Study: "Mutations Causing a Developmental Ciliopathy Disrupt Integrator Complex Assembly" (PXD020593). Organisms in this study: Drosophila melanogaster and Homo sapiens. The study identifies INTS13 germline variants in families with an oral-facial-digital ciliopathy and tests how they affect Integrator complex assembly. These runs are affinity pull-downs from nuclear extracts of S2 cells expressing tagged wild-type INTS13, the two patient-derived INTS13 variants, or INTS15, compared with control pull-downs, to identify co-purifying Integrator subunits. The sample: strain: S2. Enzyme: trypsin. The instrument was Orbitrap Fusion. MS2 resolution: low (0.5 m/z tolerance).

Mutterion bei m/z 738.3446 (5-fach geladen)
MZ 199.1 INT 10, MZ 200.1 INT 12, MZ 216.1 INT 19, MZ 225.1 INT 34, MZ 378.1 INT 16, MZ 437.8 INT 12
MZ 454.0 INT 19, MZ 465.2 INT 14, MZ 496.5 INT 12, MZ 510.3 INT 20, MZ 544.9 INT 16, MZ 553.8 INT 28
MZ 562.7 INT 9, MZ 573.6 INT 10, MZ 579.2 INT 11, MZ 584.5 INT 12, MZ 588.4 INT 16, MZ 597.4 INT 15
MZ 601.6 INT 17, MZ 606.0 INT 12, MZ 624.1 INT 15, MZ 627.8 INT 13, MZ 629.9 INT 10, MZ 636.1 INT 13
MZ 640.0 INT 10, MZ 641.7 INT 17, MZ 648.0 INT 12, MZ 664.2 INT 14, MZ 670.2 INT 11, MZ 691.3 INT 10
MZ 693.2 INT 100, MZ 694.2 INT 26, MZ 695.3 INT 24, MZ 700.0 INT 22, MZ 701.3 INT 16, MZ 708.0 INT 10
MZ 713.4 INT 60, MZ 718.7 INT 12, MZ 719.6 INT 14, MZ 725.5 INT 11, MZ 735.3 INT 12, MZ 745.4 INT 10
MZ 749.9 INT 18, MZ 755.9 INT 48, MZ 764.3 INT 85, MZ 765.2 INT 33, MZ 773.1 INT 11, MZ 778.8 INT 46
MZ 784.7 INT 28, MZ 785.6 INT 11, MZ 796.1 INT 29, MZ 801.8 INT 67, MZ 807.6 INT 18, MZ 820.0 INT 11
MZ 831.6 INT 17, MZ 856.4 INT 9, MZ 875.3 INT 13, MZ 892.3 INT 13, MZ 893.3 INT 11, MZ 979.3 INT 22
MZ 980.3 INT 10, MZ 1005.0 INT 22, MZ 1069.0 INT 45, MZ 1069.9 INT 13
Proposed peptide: SHGGRPLSNLSSTSSSSHTQQQSSAAQSQAGGNSGSSK - secure, 99%
Elemental formula: C143H235N53O62 | Monoisotopic mass: 3686.6865 Da | Matched intensity: 53% | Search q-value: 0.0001 | Organism: Drosophila melanogaster
Labelled peaks:
MZ 199.1 INT 10 = unassigned, MZ 200.1 INT 12 = unassigned, MZ 216.1 INT 19 = y2-H2O, MZ 225.1 INT 34 = b2, MZ 378.1 INT 16 = y4, MZ 437.8 INT 12 = unassigned
MZ 454.0 INT 19 = unassigned, MZ 465.2 INT 14 = y5, MZ 496.5 INT 12 = unassigned, MZ 510.3 INT 20 = b10++, MZ 544.9 INT 16 = unassigned, MZ 553.8 INT 28 = b11++
MZ 562.7 INT 9 = unassigned, MZ 573.6 INT 10 = unassigned, MZ 579.2 INT 11 = y6, MZ 584.5 INT 12 = unassigned, MZ 588.4 INT 16 = unassigned, MZ 597.4 INT 15 = b12++
MZ 601.6 INT 17 = unassigned, MZ 606.0 INT 12 = unassigned, MZ 624.1 INT 15 = unassigned, MZ 627.8 INT 13 = unassigned, MZ 629.9 INT 10 = unassigned, MZ 636.1 INT 13 = y7
MZ 640.0 INT 10 = unassigned, MZ 641.7 INT 17 = unassigned, MZ 648.0 INT 12 = b13++, MZ 664.2 INT 14 = unassigned, MZ 670.2 INT 11 = unassigned, MZ 691.3 INT 10 = b14++
MZ 693.2 INT 100 = y8, MZ 694.2 INT 26 = y8 iso1, MZ 695.3 INT 24 = unassigned, MZ 700.0 INT 22 = unassigned, MZ 701.3 INT 16 = unassigned, MZ 708.0 INT 10 = unassigned
MZ 713.4 INT 60 = b21+++, MZ 718.7 INT 12 = unassigned, MZ 719.6 INT 14 = unassigned, MZ 725.5 INT 11 = unassigned, MZ 735.3 INT 12 = unassigned, MZ 745.4 INT 10 = unassigned
MZ 749.9 INT 18 = unassigned, MZ 755.9 INT 48 = b22+++, MZ 764.3 INT 85 = y9, MZ 765.2 INT 33 = y9 iso1, MZ 773.1 INT 11 = unassigned, MZ 778.8 INT 46 = b16++ or b23-H2O+++
MZ 784.7 INT 28 = unassigned, MZ 785.6 INT 11 = unassigned, MZ 796.1 INT 29 = unassigned, MZ 801.8 INT 67 = unassigned, MZ 807.6 INT 18 = unassigned, MZ 820.0 INT 11 = unassigned
MZ 831.6 INT 17 = unassigned, MZ 856.4 INT 9 = unassigned, MZ 875.3 INT 13 = y10-NH3, MZ 892.3 INT 13 = y10, MZ 893.3 INT 11 = unassigned, MZ 979.3 INT 22 = y11
MZ 980.3 INT 10 = y11 iso1, MZ 1005.0 INT 22 = b20++, MZ 1069.0 INT 45 = b21++, MZ 1069.9 INT 13 = unassigned